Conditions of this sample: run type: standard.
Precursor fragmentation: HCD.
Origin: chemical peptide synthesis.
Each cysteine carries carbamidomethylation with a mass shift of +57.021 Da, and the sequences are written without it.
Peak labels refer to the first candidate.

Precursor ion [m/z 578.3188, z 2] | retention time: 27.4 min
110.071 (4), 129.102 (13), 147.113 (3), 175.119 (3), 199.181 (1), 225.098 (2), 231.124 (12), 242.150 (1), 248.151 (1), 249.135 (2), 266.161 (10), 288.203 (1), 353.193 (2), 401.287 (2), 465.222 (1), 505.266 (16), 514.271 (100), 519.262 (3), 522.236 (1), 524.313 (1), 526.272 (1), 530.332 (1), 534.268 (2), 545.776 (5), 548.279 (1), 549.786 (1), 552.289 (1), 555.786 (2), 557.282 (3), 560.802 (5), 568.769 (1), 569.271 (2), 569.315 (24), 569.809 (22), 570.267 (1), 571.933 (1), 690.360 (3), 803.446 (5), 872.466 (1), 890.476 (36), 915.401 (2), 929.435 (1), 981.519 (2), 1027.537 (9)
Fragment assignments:
175.119 y(1)
288.203 y(2)
401.287 y(3)
530.332 y(4)
690.360 y(5)
803.446 y(6)
890.476 y(7)
1027.537 y(8)
514.271 y(8) 2+
266.161 b(2)
353.193 b(3)
981.519 b(8)
872.466 y(7)-H2O
505.266 y(8)-H2O 2+
248.151 b(2)-H2O
249.135 b(2)-NH3
569.315 prec-H2O 2+
569.809 prec-NH3 2+
225.098 HS internal
110.071 immonium H
First choice: KHSLCELLR
Probability: 99%
Mods: only the fixed ones | Molecular formula: C49H86N16O14S | Mass error: +0.0 ppm | Bond coverage: 8 of 8 | Order not shown by the fragments: none